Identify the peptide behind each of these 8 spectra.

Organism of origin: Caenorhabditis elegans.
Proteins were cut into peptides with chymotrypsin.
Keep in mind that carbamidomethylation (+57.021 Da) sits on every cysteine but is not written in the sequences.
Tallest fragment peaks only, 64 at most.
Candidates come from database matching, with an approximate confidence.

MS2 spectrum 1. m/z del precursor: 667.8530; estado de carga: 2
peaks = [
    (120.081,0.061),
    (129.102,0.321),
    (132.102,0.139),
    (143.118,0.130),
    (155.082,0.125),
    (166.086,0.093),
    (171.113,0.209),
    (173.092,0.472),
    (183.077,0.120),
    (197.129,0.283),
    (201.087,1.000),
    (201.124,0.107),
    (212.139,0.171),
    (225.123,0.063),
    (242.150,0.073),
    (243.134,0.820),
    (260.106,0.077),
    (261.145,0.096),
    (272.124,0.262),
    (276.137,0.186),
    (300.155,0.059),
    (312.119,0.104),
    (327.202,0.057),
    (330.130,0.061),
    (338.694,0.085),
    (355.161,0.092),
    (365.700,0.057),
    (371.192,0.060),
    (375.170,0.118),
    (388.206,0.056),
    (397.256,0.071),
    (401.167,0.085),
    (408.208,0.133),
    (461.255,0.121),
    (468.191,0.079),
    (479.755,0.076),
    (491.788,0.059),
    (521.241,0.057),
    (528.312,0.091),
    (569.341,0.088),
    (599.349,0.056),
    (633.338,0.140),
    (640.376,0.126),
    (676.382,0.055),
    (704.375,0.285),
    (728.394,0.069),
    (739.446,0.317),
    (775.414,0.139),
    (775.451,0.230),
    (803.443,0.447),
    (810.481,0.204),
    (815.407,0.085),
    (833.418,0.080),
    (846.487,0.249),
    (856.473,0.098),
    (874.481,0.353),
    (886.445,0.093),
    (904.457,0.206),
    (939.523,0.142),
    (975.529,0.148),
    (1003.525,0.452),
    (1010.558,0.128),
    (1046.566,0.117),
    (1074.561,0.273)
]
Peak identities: 132.102 = y1, 261.145 = y2, 276.137 = b2, 461.255 = b4, 633.338 = b6, 704.375 = b7, 803.443 = b8, 874.481 = b9, 1003.525 = b10, 1074.561 = b11, 243.134 = y2-H2O, 212.139 = b2-CH4SO, 397.256 = b4-CH4SO, 569.341 = b6-CH4SO, 640.376 = b7-CH4SO, 739.446 = b8-CH4SO, 810.481 = b9-CH4SO, 856.473 = b9-H2O, 939.523 = b10-CH4SO, 1010.558 = b11-CH4SO, 676.382 = a7, 775.451 = a8, 846.487 = a9, 975.529 = a10, 1046.566 = a11, 242.150 = internal-AAV, 272.124 = internal-AEA, 300.155 = internal-VAE, 312.119 = internal-EAE-H2O, 330.130 = internal-EAE, 371.192 = internal-AVAE, 401.167 = internal-AEAE
Top hit: M(ox)KGKTAAVAEAEL
ID confidence: 0.98
Molecular formula: C56H99N15O20S; Calculated mass: 1333.6912 Da; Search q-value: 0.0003

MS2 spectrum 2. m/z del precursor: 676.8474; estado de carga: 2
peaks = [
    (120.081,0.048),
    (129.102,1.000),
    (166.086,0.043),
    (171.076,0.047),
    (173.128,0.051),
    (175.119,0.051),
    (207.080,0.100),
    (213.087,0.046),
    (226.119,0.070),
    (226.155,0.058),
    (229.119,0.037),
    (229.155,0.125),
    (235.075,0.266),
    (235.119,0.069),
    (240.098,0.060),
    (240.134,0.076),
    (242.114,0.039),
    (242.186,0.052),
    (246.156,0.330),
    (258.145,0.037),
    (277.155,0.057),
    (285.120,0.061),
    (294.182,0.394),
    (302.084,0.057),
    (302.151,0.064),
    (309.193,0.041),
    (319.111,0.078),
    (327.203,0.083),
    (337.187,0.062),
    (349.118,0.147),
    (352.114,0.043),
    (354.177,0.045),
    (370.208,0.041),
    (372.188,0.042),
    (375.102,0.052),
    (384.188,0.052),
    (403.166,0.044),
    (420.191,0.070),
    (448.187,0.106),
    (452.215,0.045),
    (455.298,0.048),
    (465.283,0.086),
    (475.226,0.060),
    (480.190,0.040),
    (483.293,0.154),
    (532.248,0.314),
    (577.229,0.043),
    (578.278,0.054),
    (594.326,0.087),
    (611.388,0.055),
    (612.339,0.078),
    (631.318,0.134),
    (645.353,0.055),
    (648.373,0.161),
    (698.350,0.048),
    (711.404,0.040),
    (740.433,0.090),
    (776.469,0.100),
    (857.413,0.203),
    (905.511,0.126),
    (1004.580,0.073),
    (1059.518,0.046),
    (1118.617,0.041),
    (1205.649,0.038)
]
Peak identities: 166.086 = y1, 294.182 = y2, 648.373 = y6, 776.469 = y7, 905.511 = y8, 1004.580 = y9, 1118.617 = y10, 1205.649 = y11, 235.075 = b2, 349.118 = b3, 448.187 = b4, 577.229 = b5, 1059.518 = b10, 277.155 = y2-NH3, 594.326 = y11-H2O++, 171.076 = b2-CH4SO, 285.120 = b3-CH4SO, 384.188 = b4-CH4SO, 698.350 = b7-CH4SO, 207.080 = a2, 420.191 = a4, 242.114 = internal-GPS, 370.208 = internal-KGPS, 120.081 = imm. F
Top hit: M(ox)SNVEKGPSIKF
ID confidence: 0.99
Molecular formula: C59H97N15O19S; Calculated mass: 1351.6806 Da; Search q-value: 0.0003

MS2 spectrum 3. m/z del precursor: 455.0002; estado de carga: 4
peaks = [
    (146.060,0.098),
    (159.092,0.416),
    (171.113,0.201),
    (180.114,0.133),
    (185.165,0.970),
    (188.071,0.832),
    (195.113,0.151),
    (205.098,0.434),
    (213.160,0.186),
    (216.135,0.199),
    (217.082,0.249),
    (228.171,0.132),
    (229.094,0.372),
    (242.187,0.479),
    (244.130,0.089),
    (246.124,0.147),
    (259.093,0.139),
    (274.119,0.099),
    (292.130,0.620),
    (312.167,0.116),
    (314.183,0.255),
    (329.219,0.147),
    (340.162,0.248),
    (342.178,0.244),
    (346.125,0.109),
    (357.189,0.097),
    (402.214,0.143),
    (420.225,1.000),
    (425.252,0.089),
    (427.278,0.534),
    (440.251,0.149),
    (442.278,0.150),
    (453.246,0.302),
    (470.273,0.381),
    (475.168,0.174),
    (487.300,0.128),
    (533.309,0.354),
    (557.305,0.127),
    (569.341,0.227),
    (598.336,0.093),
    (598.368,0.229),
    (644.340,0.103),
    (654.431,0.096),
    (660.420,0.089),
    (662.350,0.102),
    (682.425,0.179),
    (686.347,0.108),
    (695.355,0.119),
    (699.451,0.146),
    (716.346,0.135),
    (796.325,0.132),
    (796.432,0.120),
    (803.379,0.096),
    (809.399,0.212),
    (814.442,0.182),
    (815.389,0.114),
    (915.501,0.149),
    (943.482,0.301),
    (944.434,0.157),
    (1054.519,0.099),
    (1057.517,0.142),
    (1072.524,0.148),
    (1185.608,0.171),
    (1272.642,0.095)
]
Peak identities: 205.098 = y1, 292.130 = y2, 420.225 = y3, 533.309 = y4, 662.350 = y5, 213.160 = b2, 569.341 = b6, 682.425 = b7, 274.119 = y2-H2O, 402.214 = y3-H2O, 644.340 = y5-H2O, 185.165 = a2, 654.431 = a7, 229.094 = internal-GGN, 329.219 = internal-LKS, 342.178 = internal-GGNL, 346.125 = internal-SEE, 357.189 = internal-KGGN, 475.168 = internal-SEEE, 159.092 = imm. W
Top hit: LVKGGNLKSEEEIKSW
ID confidence: 0.99
Molecular formula: C81H133N21O26; Calculated mass: 1815.9731 Da; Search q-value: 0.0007

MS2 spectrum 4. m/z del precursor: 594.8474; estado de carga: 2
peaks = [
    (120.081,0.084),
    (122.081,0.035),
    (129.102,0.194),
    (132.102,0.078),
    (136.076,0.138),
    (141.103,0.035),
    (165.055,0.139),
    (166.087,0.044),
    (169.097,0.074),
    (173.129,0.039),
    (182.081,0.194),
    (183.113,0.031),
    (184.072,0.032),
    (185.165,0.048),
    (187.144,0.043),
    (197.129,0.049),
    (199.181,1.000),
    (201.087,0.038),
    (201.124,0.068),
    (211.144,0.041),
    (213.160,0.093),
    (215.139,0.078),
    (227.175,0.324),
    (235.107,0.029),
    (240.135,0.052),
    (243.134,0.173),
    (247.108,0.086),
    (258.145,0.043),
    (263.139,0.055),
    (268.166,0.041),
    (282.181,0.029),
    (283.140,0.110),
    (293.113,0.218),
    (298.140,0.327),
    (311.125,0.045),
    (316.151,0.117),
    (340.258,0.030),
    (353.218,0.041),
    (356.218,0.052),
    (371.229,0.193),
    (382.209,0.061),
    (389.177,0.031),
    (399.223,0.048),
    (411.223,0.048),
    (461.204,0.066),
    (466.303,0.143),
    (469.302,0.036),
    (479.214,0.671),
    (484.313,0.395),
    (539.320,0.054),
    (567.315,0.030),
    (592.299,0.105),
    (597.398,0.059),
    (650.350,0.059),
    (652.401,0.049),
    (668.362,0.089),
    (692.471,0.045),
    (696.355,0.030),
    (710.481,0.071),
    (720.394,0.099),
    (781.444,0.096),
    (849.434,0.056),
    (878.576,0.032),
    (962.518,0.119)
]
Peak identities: 182.081 = y1, 311.125 = y2, 479.214 = y4, 592.299 = y5, 720.394 = y6, 849.434 = y7, 962.518 = y8, 227.175 = b2, 340.258 = b3, 469.302 = b4, 597.398 = b5, 710.481 = b6, 878.576 = b8, 293.113 = y2-H2O, 461.204 = y4-H2O, 692.471 = b6-H2O, 199.181 = a2, 141.103 = internal-PA-CO, 169.097 = internal-PA, 201.087 = internal-AE, 211.144 = internal-LP, 215.139 = internal-LE-CO, 240.135 = internal-EK-H2O, 243.134 = internal-LE, 258.145 = internal-EK, 282.181 = internal-LPA, 298.140 = internal-PAE, 353.218 = internal-LEK-H2O, 356.218 = internal-ILE, 371.229 = internal-LEK, 411.223 = internal-LPAE, 484.313 = internal-ILEK, 136.076 = imm. Y
Top hit: LILEKLPAEY
ID confidence: 0.99
Molecular formula: C57H93N11O16; Calculated mass: 1187.6802 Da; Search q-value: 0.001

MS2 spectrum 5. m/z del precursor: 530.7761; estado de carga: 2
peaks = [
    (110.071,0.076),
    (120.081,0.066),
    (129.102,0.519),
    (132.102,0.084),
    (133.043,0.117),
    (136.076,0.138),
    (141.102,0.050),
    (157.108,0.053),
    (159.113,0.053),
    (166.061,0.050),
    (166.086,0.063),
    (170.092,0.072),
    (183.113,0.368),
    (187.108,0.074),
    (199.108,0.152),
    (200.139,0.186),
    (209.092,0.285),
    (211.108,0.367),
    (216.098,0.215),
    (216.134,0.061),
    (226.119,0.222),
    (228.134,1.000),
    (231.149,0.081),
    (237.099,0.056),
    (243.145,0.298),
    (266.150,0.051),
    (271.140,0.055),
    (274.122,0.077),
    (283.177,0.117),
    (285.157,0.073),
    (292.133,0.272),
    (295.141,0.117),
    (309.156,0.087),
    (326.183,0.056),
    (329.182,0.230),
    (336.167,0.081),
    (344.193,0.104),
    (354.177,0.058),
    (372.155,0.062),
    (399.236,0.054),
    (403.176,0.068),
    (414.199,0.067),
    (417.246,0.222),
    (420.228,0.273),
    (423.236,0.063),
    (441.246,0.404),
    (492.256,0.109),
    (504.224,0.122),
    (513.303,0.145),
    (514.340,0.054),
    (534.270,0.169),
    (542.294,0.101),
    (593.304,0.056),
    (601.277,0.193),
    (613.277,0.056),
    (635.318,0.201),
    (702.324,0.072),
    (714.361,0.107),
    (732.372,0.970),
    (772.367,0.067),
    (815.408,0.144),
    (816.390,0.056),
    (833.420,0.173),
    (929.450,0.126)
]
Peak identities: 132.102 = y1, 292.133 = y2, 420.228 = y3, 534.270 = y4, 635.318 = y5, 732.372 = y6, 833.420 = y7, 228.134 = b2, 329.182 = b3, 929.450 = b8, 274.122 = y2-H2O, 309.156 = y5-H2O++, 714.361 = y6-H2O, 815.408 = y7-H2O, 816.390 = y7-NH3, 211.108 = b2-NH3, 200.139 = a2, 199.108 = internal-TP, 216.098 = internal-NT, 243.145 = internal-NK, 326.183 = internal-TNK-H2O, 344.193 = internal-TNK, 403.176 = internal-NKC, 414.199 = internal-NTPT, 441.246 = internal-PTNK, 504.224 = internal-TNKC, 601.277 = internal-PTNKC, 133.043 = imm. C(cam)
Top hit: LNTPTNKCL
ID confidence: 0.99
Molecular formula: C44H77N13O15S; Calculated mass: 1059.5383 Da; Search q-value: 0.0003

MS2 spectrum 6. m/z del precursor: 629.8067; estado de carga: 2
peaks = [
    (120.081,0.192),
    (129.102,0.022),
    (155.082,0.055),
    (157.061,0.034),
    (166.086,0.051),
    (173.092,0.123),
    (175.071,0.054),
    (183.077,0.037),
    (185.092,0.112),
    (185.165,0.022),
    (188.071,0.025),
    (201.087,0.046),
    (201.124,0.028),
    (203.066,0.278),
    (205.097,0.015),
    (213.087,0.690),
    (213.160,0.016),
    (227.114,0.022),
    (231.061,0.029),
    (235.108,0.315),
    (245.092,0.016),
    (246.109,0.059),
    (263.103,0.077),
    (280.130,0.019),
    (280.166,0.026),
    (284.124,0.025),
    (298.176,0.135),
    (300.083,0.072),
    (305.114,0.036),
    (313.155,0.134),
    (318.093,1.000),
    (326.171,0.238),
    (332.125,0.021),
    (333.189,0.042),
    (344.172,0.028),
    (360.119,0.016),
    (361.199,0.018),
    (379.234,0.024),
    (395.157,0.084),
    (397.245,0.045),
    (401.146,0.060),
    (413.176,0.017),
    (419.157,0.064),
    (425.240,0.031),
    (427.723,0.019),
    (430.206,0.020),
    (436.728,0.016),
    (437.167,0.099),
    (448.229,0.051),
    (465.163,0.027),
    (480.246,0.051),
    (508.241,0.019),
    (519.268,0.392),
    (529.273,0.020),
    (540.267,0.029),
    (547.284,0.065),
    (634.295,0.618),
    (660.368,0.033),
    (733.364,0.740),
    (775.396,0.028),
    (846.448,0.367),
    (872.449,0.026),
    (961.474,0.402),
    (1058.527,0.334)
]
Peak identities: 205.097 = y1, 361.199 = y2, 448.229 = y3, 519.268 = y4, 634.295 = y5, 733.364 = y6, 846.448 = y7, 961.474 = y8, 1058.527 = y9, 201.087 = b2, 344.172 = y2-NH3, 183.077 = b2-H2O, 280.130 = b3-H2O, 395.157 = b4-H2O, 508.241 = b5-H2O, 173.092 = a2, 185.092 = internal-PD-CO, 185.165 = internal-IV-CO, 213.087 = internal-PD, 213.160 = internal-IV, 284.124 = internal-APD, 326.171 = internal-PDI, 425.240 = internal-PDIV, 430.206 = internal-DASR, 540.267 = internal-PDIVD
Top hit: EAPDIVDASRW
ID confidence: 0.99
Molecular formula: C55H83N15O19; Calculated mass: 1257.5990 Da; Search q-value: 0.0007

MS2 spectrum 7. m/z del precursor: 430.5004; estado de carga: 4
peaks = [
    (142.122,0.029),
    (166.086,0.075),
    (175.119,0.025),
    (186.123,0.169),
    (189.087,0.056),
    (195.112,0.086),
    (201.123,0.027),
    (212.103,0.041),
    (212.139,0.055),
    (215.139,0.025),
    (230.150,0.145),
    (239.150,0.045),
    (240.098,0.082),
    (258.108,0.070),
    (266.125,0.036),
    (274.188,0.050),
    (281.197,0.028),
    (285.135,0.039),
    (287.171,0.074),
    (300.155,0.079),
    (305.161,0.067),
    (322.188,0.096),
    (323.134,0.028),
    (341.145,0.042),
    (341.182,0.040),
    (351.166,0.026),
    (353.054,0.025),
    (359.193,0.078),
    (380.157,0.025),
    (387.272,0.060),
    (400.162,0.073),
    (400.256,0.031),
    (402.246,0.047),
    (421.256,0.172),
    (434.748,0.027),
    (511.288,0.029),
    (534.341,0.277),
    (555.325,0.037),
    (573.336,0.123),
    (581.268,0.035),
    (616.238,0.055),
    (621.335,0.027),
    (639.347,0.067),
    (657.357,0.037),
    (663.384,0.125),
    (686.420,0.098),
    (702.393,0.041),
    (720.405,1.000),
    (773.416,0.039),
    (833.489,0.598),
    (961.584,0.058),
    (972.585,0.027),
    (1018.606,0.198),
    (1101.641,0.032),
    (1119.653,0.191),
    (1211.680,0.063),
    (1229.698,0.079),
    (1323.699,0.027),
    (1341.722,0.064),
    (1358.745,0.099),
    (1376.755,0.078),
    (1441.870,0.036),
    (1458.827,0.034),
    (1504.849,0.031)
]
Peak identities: 166.086 = y1, 322.188 = y2, 421.256 = y3, 534.341 = y4, 663.384 = y5, 720.405 = y6, 833.489 = y7, 961.584 = y8, 1018.606 = y9, 1119.653 = y10, 1376.755 = y12, 1504.849 = y13, 215.139 = b2, 305.161 = y2-NH3, 702.393 = y6-H2O, 1101.641 = y10-H2O, 1229.698 = y11-H2O, 1358.745 = y12-H2O, 434.748 = b8-H2O++, 186.123 = internal-GK, 212.139 = internal-TK-H2O, 230.150 = internal-TK, 240.098 = internal-EQ-H2O, 258.108 = internal-EQ, 287.171 = internal-TGK, 300.155 = internal-LGE, 341.182 = internal-TKE-H2O, 359.193 = internal-TKE, 400.256 = internal-TGKL
Top hit: LTKEQTGKLGELVRF
ID confidence: 0.99
Molecular formula: C77H131N21O23; Calculated mass: 1717.9727 Da; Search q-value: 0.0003

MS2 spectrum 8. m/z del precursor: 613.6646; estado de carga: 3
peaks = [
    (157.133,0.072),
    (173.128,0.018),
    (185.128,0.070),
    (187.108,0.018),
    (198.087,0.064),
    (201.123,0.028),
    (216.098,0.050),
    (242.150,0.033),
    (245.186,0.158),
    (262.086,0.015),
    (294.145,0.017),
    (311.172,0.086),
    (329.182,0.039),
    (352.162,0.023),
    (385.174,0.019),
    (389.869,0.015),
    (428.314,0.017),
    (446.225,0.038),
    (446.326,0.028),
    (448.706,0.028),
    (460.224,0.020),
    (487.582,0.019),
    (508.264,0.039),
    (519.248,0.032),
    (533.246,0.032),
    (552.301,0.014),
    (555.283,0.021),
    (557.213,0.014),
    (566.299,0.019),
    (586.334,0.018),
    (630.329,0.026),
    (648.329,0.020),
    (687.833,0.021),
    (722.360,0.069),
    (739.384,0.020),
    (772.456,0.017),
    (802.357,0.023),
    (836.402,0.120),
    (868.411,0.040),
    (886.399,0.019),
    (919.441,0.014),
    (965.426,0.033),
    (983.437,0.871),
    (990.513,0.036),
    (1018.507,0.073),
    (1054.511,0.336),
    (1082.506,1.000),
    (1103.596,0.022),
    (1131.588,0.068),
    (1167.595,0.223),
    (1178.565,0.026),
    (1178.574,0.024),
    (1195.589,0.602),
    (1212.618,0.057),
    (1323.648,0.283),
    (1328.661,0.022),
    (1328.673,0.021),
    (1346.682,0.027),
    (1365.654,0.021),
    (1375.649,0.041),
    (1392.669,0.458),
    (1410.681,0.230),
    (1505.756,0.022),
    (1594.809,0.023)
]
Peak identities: 245.186 = y2, 352.162 = b3, 508.264 = b4, 722.360 = b6, 836.402 = b7, 983.437 = b8, 1082.506 = b9, 1195.589 = b10, 1323.648 = b11, 1410.681 = b12, 1594.809 = b14, 919.441 = b8-CH4SO, 965.426 = b8-H2O, 1018.507 = b9-CH4SO, 533.246 = b9-NH3++, 1131.588 = b10-CH4SO, 1178.565 = b10-NH3, 1346.682 = b12-CH4SO, 1392.669 = b12-H2O, 1505.756 = b13-H2O, 187.108 = a2, 1054.511 = a9, 1167.595 = a10, 157.133 = internal-IA-CO, 173.128 = internal-SI-CO, 185.128 = internal-IA, 198.087 = internal-QS-H2O, 201.123 = internal-SI, 216.098 = internal-QS, 242.150 = internal-IQ, 262.086 = internal-NM(ox), 311.172 = internal-IQS-H2O, 329.182 = internal-IQS
Top hit: DVHRVDNM(ox)VIQSIALL
ID confidence: 0.99
Molecular formula: C79H135N23O25S; Calculated mass: 1837.9720 Da; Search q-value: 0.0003